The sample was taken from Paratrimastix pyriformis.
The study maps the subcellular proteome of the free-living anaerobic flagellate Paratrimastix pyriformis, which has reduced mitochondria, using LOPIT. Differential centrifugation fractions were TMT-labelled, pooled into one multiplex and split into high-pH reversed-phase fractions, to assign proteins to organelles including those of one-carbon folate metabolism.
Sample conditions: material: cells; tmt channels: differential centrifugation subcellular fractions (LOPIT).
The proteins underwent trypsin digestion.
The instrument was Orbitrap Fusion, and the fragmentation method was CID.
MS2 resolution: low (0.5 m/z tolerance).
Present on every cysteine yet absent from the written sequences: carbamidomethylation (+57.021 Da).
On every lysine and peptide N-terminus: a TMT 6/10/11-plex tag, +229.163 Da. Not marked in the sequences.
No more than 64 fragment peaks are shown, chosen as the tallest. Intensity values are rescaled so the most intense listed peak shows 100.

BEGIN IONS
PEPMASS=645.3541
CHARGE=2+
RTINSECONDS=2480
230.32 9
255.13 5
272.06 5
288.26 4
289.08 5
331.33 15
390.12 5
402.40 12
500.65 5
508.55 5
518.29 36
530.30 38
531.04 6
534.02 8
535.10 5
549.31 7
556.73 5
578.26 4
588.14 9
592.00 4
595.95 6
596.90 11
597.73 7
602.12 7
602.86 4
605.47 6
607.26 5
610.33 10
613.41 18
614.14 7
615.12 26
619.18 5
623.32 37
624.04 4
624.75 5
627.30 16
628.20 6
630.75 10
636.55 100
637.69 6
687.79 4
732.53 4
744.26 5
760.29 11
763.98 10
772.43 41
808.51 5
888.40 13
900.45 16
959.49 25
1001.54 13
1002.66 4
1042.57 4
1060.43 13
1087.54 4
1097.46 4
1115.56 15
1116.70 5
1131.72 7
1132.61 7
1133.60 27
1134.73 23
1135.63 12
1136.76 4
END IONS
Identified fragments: 289.08 -> y2; 390.12 -> y3; 518.29 -> y4; 760.29 -> y6; 888.40 -> y7; 959.49 -> y8; 331.33 -> b1; 402.40 -> b2; 530.30 -> b3; 772.43 -> b5; 900.45 -> b6; 1001.54 -> b7; 1115.56 -> b8; 272.06 -> y2-NH3; 1087.54 -> a8; 636.55 -> precursor-H2O++; 1002.66 -> b7 13C; 1116.70 -> b8 13C
Proposed peptide: TAQIEQTNR (very strong)
Modified residues: only the fixed ones
Molecular formula: C50[13C]4H93N16[15N]O19
Calculated mass: 1288.6938 Da
Precursor mass error: -0.1 ppm
Cleavages seen: 7 of 8
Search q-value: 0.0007